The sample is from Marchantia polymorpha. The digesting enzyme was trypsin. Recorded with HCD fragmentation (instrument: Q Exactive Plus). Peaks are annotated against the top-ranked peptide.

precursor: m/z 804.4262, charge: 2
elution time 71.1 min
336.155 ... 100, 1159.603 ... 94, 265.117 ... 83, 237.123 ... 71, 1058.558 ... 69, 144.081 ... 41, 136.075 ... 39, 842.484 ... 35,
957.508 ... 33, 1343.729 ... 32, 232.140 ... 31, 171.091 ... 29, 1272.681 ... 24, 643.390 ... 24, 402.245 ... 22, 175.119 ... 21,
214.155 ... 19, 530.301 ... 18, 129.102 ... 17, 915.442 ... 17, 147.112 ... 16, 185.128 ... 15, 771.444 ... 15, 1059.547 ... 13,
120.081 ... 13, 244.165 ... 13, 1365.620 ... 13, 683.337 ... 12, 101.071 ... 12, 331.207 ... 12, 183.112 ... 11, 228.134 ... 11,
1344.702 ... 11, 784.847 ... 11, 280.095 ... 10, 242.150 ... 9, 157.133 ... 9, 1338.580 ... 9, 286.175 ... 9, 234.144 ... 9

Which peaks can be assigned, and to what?
336.155 (b3); 1159.603 (y11); 265.117 (b2); 237.123 (a2); 1058.558 (y10); 136.075 (immonium Y); 842.484 (y8); 957.508 (y9); 1343.729 (y13); 232.140 (y2); 1272.681 (y12); 643.390 (y6); 402.245 (y4); 175.119 (y1); 214.155 (internal-QL-CO); 530.301 (y5); 185.128 (internal-AL); 771.444 (y7); 101.071 (immonium Q); 331.207 (y3); 228.134 (internal-AVG); 242.150 (internal-QL); 157.133 (internal-AL-CO); 286.175 (internal-ALT)

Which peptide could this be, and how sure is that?
1. TYALTTDAQLQAVGR - near certain

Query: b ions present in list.
b2 and b3.